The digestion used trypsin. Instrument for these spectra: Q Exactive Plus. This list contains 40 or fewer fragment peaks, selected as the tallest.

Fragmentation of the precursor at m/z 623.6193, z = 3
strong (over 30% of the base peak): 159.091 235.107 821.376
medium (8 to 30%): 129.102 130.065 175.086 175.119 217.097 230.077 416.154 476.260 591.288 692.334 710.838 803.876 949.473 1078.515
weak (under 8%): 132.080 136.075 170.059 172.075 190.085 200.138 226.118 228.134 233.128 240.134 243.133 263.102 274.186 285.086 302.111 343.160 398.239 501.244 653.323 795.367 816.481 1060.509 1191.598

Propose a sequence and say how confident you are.
DFWDNLEKETDW(ox)VR - highly likely

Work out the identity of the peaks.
[(175.119, "y(1)"), (274.186, "y(2)"), (476.260, "y(3)"), (591.288, "y(4)"), (692.334, "y(5)"), (821.376, "y(6)"), (949.473, "y(7)"), (1078.515, "y(8)"), (1191.598, "y(9)"), (653.323, "y(10) 2+"), (710.838, "y(11) 2+"), (803.876, "y(12) 2+"), (263.102, "b(2)"), (1060.509, "y(8)-H2O"), (795.367, "y(12)-NH3 2+"), (235.107, "a(2)"), (200.138, "NL-CO internal"), (228.134, "NL internal"), (230.077, "DN internal"), (243.133, "LE internal"), (302.111, "WD internal"), (343.160, "DNL internal"), (416.154, "WDN internal"), (159.091, "immonium W")]

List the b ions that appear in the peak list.
b2.

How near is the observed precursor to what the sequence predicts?
Using the theoretical m/z of 623.6198, one obtains an error of -0.9 ppm.

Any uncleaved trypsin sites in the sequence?
1 found, after K8.